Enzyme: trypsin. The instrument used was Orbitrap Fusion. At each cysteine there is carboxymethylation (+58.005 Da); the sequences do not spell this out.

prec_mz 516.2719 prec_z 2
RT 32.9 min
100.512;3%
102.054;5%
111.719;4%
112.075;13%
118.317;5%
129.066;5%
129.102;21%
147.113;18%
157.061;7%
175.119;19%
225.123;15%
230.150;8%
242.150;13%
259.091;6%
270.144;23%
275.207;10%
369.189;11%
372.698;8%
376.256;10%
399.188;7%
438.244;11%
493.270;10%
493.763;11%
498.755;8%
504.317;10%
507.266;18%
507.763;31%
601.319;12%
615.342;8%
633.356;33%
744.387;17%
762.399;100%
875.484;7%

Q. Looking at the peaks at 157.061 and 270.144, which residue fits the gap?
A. The spacing of 113.083 matches leucine or isoleucine (L/I), whose residue mass is 113.084.

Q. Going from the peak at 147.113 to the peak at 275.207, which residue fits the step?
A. Delta = 128.094; match: lysine (K) (residue mass 128.095).

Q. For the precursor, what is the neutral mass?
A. The value is 1030.529 Da, the product of (m/z − 1.00728) and 2.

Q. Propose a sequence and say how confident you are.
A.
  (fo)-QIEEQTKK: 90%

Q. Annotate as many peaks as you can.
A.
102.054  imm E
129.066  a1+
129.102  y1-H2O+
147.113  y1+
157.061  b1+
230.150  int TK
242.150  a2+
259.091  int EE
270.144  b2+
275.207  y2+
372.698  y6-H2O++
376.256  y3+
399.188  b3+
438.244  y7++
504.317  y4+
507.266  parent-H2O++
507.763  parent-NH3++
615.342  y5-H2O+
633.356  y5+
744.387  y6-H2O+
762.399  y6+
875.484  y7+

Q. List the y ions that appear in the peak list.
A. y1, y2, y3, y4, y5, y6 and y7.

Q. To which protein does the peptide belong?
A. Moesin (Msn, P26041), residues 353 to 360.

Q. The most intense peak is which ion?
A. Peak at m/z 762.399, assigned y6+: the last 6 residues (EEQTKK), charge 1+.

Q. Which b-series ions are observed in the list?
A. b1, b2 and b3.